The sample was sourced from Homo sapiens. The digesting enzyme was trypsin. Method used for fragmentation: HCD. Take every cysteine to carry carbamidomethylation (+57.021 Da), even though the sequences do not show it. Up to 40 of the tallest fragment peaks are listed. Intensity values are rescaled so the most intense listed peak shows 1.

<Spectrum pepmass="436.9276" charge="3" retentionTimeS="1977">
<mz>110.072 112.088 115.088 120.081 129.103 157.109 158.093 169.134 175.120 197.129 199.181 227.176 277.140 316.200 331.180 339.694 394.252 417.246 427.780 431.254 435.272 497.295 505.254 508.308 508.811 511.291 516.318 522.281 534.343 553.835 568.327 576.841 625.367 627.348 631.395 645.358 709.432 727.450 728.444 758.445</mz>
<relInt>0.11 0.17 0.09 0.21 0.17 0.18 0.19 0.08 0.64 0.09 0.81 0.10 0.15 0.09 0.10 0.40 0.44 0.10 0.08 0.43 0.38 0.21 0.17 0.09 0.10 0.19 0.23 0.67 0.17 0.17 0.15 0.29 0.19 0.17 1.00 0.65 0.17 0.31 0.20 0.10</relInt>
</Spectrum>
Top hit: RHLDRPVFLR (prob. 0.99)
PTMs: none
Protein match: Parafibromin (CDC73, Q6P1J9)
Peak identities: 110.07 Imm-H; 112.09 Imm-R-NH3; 120.08 Imm-F; 157.11 y1-H2O; 158.09 y1-NH3; 169.13 PV-CO internal; 175.12 y1; 197.13 PV internal; 277.14 b2-NH3; 316.20 y5++; 331.18 b5-NH3++; 339.69 b5++; 394.25 y6++; 431.25 precursor-NH3+++; 435.27 y3; 505.25 b4-NH3; 508.31 y8++; 508.81 y8++ 13C; 511.29 b8++; 522.28 b4; 534.34 y4; 568.33 y9-NH3++; 576.84 y9++; 631.40 y5